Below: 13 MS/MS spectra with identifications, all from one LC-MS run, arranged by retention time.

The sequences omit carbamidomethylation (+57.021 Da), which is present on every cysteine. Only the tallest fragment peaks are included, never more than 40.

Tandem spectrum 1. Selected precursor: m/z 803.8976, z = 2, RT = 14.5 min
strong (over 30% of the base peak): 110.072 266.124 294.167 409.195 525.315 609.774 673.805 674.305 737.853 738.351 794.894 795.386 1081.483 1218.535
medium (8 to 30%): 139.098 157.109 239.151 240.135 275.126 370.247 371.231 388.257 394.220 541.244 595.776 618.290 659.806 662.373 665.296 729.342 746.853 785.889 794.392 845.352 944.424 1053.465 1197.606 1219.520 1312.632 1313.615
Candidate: RHDSGYEVHHQKL with an M+1 precursor (confident)
Modifications: none; Chemical formula: C69H104N24O21; Monoisotopic mass: 1604.7808 Da; Neutral mass: 1605.781 Da (M+1 peak)
Annotation:
- b3, 409.20
- b9, 1081.48
- b11^2 isotope, 674.31
- b11^2, 673.81
- b12^2 isotope, 738.35
- b2, 294.17
- b12^2, 737.85
- y4, 525.32
- imm(H), 110.07
- prec-NH3^2, 794.89
- int(HQ), 266.12
- b10^2, 609.77
- b10, 1218.54
- y10, 1197.61
- b7, 845.35
- y5, 662.37
- b9^2, 541.24
- b8, 944.42
- y11, 1312.63
- prec-H2O^2, 794.39
- y3-NH3, 371.23
- y3, 388.26
- b11-NH3^2, 665.30
- y3-H2O, 370.25
- int(HH), 275.13
- int(HQK), 394.22
- b12-NH3^2, 729.34

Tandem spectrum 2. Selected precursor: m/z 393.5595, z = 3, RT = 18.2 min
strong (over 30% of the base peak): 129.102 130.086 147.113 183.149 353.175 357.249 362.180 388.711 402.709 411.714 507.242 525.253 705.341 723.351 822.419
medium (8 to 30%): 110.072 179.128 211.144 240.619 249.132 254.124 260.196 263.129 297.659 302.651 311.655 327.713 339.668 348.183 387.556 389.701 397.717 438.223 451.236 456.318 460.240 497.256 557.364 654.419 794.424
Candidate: HRSGSPTVPIK (confident)
Modifications: none; Chemical formula: C51H87N17O15; Monoisotopic mass: 1177.6568 Da; Neutral mass: 1177.657 Da
Annotation:
- b8^2, 411.71
- y1-NH3, 130.09
- y1, 147.11
- b8-H2O^2, 402.71
- b7^2, 362.18
- y3, 357.25
- b7-H2O^2, 353.18
- b8, 822.42
- y1-H2O, 129.10
- b7-H2O, 705.34
- int(PI-CO), 183.15
- b7, 723.35
- b5, 525.25
- b5-H2O, 507.24
- b5^2, 263.13
- b9^2, 460.24
- y6^2, 327.71
- int(PI), 211.14
- a8, 794.42
- prec-H2O^3, 387.56
- b6^2, 311.66
- imm(H), 110.07
- y4, 456.32
- y6, 654.42
- y2, 260.20
- b9-H2O^2, 451.24
- b6-H2O^2, 302.65
- b4, 438.22
- y5, 557.36
- b5-H2O^2, 254.12
- a5, 497.26
- y3^2, 179.13

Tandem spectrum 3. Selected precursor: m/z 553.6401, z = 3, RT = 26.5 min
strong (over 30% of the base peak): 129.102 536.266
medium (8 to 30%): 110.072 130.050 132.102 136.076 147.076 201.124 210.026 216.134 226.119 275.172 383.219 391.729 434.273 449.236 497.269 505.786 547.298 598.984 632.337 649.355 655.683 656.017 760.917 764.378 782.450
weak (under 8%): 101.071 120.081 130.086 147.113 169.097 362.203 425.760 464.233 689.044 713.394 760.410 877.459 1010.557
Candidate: KTKAQGPAIDLSSSKQ (confident)
Modifications: none; Chemical formula: C70H123N21O25; Monoisotopic mass: 1657.8999 Da; Neutral mass: 1657.898 Da
Annotation:
- y5, 536.27
- y7, 764.38
- y1, 147.08
- b8, 782.45
- y6, 649.36
- y4, 449.24
- b10^2, 505.79
- b8^2, 391.73
- y1-NH3, 130.05
- int(GPA), 226.12
- y2, 275.17
- b10-NH3^2, 497.27
- b8-NH3^2, 383.22
- b10, 1010.56
- y8, 877.46
- y3, 362.20
- imm(Q), 101.07

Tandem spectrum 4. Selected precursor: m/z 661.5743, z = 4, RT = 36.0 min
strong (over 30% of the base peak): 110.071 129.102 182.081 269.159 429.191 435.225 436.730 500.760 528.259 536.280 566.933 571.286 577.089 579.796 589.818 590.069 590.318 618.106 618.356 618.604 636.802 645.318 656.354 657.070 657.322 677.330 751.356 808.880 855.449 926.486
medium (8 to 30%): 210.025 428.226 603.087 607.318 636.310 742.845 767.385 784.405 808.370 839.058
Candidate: KKERNTDQASMPDNTAAQKVCHL with an M+1 precursor (confident)
Modifications: only the fixed ones; Chemical formula: C107H180N36O38S2; Monoisotopic mass: 2641.2701 Da; Neutral mass: 2642.268 Da (M+1 peak)
Annotation:
- b2^2, 129.10
- b11^2, 645.32
- y12^2, 677.33
- y7, 855.45
- b9^2, 536.28
- imm(H), 110.07
- b10^2, 579.80
- b8^2, 500.76
- b7^2, 436.73
- b13^2, 751.36
- y8, 926.49
- y10^2, 571.29
- prec-NH3^4 isotope, 657.32
- y4, 528.26
- y2, 269.16
- y5, 656.35
- y3, 429.19
- b11-NH3^2, 636.80
- prec-NH3^4, 657.07
- y7^2, 428.23
- y6, 784.41
- y6-NH3, 767.39
- b14^2, 808.37
- y13^2, 742.85
- b11-H2O^2, 636.31

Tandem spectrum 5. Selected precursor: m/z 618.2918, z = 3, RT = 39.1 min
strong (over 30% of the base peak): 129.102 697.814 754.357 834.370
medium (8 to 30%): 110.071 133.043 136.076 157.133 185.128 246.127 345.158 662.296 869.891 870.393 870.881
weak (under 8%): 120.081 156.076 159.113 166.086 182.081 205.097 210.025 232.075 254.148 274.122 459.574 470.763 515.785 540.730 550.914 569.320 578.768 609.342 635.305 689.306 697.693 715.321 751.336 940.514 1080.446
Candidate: LACIASRPGQCGRADGY with an M+1 precursor (probable)
Modifications: only the fixed ones; Chemical formula: C75H122N26O25S2; Monoisotopic mass: 1850.8516 Da; Neutral mass: 1851.854 Da (M+1 peak)
Annotation:
- y13^2, 697.81
- y14^2, 754.36
- y15^2, 834.37
- int(CI-CO), 246.13
- y16^2 isotope, 870.39
- imm(C(cam)), 133.04
- y12^2, 662.30
- y16^2, 869.89
- a2, 157.13
- b3, 345.16
- b2, 185.13
- imm(Y), 136.08
- int(CI), 274.12
- y10, 1080.45
- int(AC), 232.08
- y1, 182.08
- y13-NH3^2, 689.31
- y10^2, 540.73

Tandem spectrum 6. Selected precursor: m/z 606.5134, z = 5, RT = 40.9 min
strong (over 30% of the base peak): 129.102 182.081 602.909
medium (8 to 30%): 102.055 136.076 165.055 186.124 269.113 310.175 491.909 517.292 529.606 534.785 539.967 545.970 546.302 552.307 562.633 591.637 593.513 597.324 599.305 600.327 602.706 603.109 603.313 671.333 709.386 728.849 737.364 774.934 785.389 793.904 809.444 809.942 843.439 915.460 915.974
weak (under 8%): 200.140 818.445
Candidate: KQM(+15.99)ARDERNQSIIVSGESGAGKTVSAKY with an M+2 precursor (probable)
Modifications: oxidation on M3; Chemical formula: C125H212N40O45S; Monoisotopic mass: 3025.5251 Da; Neutral mass: 3027.531 Da (M+2 peak)
Annotation:
- y1, 182.08
- prec-NH3^5 isotope, 602.91
- imm(Y), 136.08
- b13^2, 793.90
- prec-NH3^5 2nd isotope, 603.11
- b14^2, 843.44
- prec-NH3^5, 602.71
- b12^2, 737.36
- y14^2, 671.33
- b13^3, 529.61
- b12^3, 491.91
- y2, 310.18
- y12^2, 599.31
- prec-NH3^5 3rd isotope, 603.31
- b13-NH3^2, 785.39
- b14^3, 562.63
- y11^2, 534.79
- b12-NH3^2, 728.85
- imm(E), 102.06
- b16^2, 915.46
- b15^3, 591.64

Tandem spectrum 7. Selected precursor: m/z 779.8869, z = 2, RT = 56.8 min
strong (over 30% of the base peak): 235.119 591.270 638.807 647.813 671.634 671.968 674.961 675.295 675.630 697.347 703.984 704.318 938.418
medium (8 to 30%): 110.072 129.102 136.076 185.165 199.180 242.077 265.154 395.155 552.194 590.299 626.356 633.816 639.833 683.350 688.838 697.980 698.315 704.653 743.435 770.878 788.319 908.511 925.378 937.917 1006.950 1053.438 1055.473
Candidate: DSGYEVHHQKLVF (confident)
Modifications: none; Chemical formula: C71H103N19O21; Monoisotopic mass: 1557.7576 Da; Neutral mass: 1557.759 Da
Annotation:
- b11^2, 647.81
- b12^2, 697.35
- b10^2, 591.27
- b11-H2O^2, 638.81
- imm(H), 110.07
- b7, 788.32
- b5, 552.19
- imm(Y), 136.08
- b8, 925.38
- b9, 1053.44
- y7, 908.51
- b3-H2O, 242.08
- prec-H2O^2, 770.88
- y2, 265.15
- b12-NH3^2, 688.84

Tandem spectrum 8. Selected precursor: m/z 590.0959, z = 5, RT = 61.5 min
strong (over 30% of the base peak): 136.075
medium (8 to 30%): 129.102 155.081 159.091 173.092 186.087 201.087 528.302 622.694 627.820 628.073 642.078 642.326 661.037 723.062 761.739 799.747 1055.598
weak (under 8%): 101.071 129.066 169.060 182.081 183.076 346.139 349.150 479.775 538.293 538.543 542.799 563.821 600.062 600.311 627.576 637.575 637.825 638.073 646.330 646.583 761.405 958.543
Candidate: EAYGQDDWN(+0.98)GTRPSLKAPPARPVKGAY with an M+1 precursor (probable)
Modifications: deamidation on N9; Chemical formula: C131H197N37O41; Monoisotopic mass: 2944.4468 Da; Neutral mass: 2945.443 Da (M+1 peak)
Annotation:
- imm(Y), 136.08
- y19^3, 661.04
- y10^2, 528.30
- y18^3, 622.69
- imm(W), 159.09
- y22^3, 799.75
- y20^3, 723.06
- a2, 173.09
- int(GQ), 186.09
- y10, 1055.60
- y21^3 isotope, 761.74
- b2, 201.09
- y1, 182.08
- b2-H2O, 183.08
- y11^2, 563.82
- b3-H2O, 346.14
- y9, 958.54
- y21^3, 761.41
- imm(Q), 101.07
- int(YGQ), 349.15
- y9^2, 479.78
- int(GA), 129.07

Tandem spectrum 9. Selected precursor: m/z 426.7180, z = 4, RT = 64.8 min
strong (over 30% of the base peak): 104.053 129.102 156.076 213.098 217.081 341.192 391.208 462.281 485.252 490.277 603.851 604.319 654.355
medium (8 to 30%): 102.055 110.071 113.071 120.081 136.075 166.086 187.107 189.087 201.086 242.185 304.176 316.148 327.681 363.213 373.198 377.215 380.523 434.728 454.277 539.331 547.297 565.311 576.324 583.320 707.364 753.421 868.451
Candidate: RFSVGGMTDVAEIKGH (confident)
Modifications: none; Chemical formula: C73H118N22O23S; Monoisotopic mass: 1702.8461 Da; Neutral mass: 1702.843 Da
Annotation:
- b3, 391.21
- imm(M), 104.05
- b6, 604.32
- y6, 654.36
- y9^2, 485.25
- b4, 490.28
- a4, 462.28
- y2, 213.10
- y3, 341.19
- int(TD), 217.08
- y1, 156.08
- y4, 454.28
- b2, 304.18
- int(SV), 187.11
- b5, 547.30
- y5, 583.32
- b3-H2O, 373.20
- a3, 363.21
- imm(F), 120.08
- imm(H), 110.07
- a6, 576.32
- y7^2, 377.22
- y7, 753.42
- y6^2, 327.68
- y8^2, 434.73
- y8, 868.45
- int(TDV), 316.15
- int(TD-CO), 189.09
- int(IK), 242.19
- imm(E), 102.06
- int(AE), 201.09
- y5-H2O, 565.31

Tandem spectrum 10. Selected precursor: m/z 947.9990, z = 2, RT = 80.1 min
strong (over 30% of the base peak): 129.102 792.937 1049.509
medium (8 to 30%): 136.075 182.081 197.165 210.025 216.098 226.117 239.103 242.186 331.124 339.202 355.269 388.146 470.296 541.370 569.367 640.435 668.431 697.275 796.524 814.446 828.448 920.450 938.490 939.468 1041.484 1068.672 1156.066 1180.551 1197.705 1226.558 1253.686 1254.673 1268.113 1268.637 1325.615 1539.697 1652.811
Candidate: KIIDVVKTGIEQ(+0.98)GSDAGY with an M+1 precursor (probable)
Modifications: deamidation on Q12; Chemical formula: C83H136N20O30; Monoisotopic mass: 1892.9731 Da; Neutral mass: 1893.983 Da (M+1 peak)
Annotation:
- b15^2, 792.94
- b6, 668.43
- b5, 569.37
- b4, 470.30
- b3, 355.27
- y12, 1226.56
- y16, 1652.81
- y13, 1325.62
- b2, 242.19
- imm(Y), 136.08
- prec-H2O^2, 938.49
- b16^2, 828.45
- y1, 182.08
- y15, 1539.70
- int(GSDA), 331.12
- y2, 239.10
- a5, 541.37
- a6, 640.44
- b7, 796.52

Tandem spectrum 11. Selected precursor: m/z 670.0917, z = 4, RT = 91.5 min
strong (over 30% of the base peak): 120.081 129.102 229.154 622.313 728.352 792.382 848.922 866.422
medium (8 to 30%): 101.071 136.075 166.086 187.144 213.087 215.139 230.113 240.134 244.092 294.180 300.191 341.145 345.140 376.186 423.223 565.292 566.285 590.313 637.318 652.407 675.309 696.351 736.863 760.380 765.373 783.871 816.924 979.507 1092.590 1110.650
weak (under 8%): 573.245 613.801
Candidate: KM(+15.99)GNLDNRIANPDQLLTQDVEKF with an M+2 precursor (confident)
Modifications: oxidation on M2; Chemical formula: C114H187N33O39S; Monoisotopic mass: 2674.3385 Da; Neutral mass: 2676.338 Da (M+2 peak)
Annotation:
- b11^2, 622.31
- b14^2, 792.38
- b13^2, 728.35
- y7, 866.42
- imm(F), 120.08
- b15^2, 848.92
- y8, 979.51
- y1, 166.09
- y2, 294.18
- int(PDQ), 341.15
- imm(Q), 101.07
- int(PD), 213.09
- b10^2, 565.29
- y5, 637.32
- int(TQD), 345.14
- int(TQ), 230.11
- int(LT), 215.14
- int(LT-CO), 187.14
- y3, 423.22
- y6, 765.37
- y9, 1092.59
- b14-NH3^2, 783.87
- b6, 675.31
- int(DQ), 244.09
- b15^3, 566.29
- b11-NH3^2, 613.80

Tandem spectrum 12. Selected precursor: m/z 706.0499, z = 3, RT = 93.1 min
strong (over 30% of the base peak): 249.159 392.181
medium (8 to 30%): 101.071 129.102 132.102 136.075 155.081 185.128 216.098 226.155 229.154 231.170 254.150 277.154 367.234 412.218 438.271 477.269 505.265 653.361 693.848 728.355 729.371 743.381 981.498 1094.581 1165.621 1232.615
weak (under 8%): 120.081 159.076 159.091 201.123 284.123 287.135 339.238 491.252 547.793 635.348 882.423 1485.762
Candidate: LYDLPEGKSTQPGVIASQVL with an M+1 precursor (probable)
Modifications: none; Chemical formula: C95H155N23O31; Monoisotopic mass: 2114.1259 Da; Neutral mass: 2115.128 Da (M+1 peak)
Annotation:
- b3, 392.18
- a2, 249.16
- y2, 231.17
- b11, 1232.62
- b14^2, 743.38
- y1, 132.10
- int(PGV), 254.15
- imm(Y), 136.08
- b2, 277.15
- a4, 477.27
- b4, 505.27
- imm(Q), 101.07
- int(SQ), 216.10
- int(PGVI), 367.23
- b13^2, 693.85
- int(PGVIA), 438.27
- int(PG), 155.08
- int(IA), 185.13
- int(PEGK), 412.22
- int(ASQ), 287.14
- b14, 1485.76
- int(PEG), 284.12
- int(AS), 159.08

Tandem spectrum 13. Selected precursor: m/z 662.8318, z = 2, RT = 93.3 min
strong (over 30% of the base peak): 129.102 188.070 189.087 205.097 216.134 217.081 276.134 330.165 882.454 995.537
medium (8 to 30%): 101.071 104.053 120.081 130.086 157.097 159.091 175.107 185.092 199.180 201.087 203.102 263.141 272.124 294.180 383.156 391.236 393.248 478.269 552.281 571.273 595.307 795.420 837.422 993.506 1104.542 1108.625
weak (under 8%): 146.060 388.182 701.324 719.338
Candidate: TTQGVDMISKML with an M+1 precursor (probable)
Modifications: none; Chemical formula: C55H98N14O19S2; Monoisotopic mass: 1322.6574 Da; Neutral mass: 1323.649 Da (M+1 peak)
Annotation:
- imm(Q), 101.07
- a2, 175.11
- imm(M), 104.05
- y4, 478.27
- b2, 203.10
- b2-H2O, 185.09
- y2, 263.14
- y9, 993.51
- y3, 391.24
- y7, 837.42
- y10-H2O^2, 552.28
- y10-NH3, 1104.54
- b4, 388.18

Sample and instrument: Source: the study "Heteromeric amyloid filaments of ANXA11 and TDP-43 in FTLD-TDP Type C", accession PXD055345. The sample material stems from Homo sapiens. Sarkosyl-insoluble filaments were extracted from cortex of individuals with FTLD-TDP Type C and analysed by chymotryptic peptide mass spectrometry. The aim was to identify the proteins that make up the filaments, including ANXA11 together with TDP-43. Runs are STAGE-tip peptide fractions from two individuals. Protease used: chymotrypsin. The instrument was Q Exactive Plus, and the fragmentation method was HCD.